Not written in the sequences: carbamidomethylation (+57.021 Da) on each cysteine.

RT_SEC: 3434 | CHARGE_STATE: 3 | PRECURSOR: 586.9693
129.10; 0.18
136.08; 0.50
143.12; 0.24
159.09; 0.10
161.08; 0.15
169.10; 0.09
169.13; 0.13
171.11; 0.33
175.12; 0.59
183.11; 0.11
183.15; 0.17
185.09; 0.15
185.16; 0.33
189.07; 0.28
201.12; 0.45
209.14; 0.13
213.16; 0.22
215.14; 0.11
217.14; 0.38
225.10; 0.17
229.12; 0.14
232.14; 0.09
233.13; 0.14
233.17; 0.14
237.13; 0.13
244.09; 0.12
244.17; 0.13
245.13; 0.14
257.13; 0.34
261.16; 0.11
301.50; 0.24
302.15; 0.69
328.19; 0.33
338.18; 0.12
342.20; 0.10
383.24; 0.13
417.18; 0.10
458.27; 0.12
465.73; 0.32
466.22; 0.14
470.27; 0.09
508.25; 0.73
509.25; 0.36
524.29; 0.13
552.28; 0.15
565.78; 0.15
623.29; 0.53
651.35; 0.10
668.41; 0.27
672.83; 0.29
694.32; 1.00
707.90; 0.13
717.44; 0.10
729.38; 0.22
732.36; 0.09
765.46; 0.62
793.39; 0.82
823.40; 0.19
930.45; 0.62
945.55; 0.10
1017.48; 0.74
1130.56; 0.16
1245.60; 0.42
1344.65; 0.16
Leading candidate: IGMLVDLSHVADTTMR
Match probability: 99%
Precursor error: +3.2 ppm; Backbone bonds with an ion: 13 of 15; Observed mass: 1757.886 Da
Assigned peaks:
| m/z | ion |
|---|---|
| 175.12 | y1 |
| 508.25 | y4 |
| 623.29 | y5 |
| 694.32 | y6 |
| 793.39 | y7 |
| 930.45 | y8 |
| 465.73 | y8^2 |
| 1017.48 | y9 |
| 509.25 | y9^2 |
| 1130.56 | y10 |
| 565.78 | y10^2 |
| 1245.60 | y11 |
| 1344.65 | y12 |
| 672.83 | y12^2 |
| 729.38 | y13^2 |
| 823.40 | y15^2 |
| 171.11 | b2 |
| 302.15 | b3 |
| 524.29 | b10-H2O^2 |
| 143.12 | a2 |
| 161.08 | int GM-CO |
| 183.11 | int LS-H2O |
| 185.16 | int LV-CO |
| 189.07 | int GM |
| 201.12 | int LS |
| 209.14 | int HV-CO |
| 213.16 | int LV |
| 217.14 | int ML-CO |
| 225.10 | int SH |
| 229.12 | int DL |
| 237.13 | int HV |
| 245.13 | int ML |
| 328.19 | int LVD |
| 338.18 | int LSH |

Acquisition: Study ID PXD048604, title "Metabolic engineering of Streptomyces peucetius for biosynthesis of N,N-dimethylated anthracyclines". The analysed material came from Streptomyces peucetius subsp. caesius. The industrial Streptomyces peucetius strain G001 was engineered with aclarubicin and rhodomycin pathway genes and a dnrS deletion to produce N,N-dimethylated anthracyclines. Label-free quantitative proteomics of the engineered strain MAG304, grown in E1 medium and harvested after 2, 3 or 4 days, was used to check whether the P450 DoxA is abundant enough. The enzyme used for digestion was trypsin. Spectra were acquired by HCD fragmentation; the instrument was Q Exactive HF.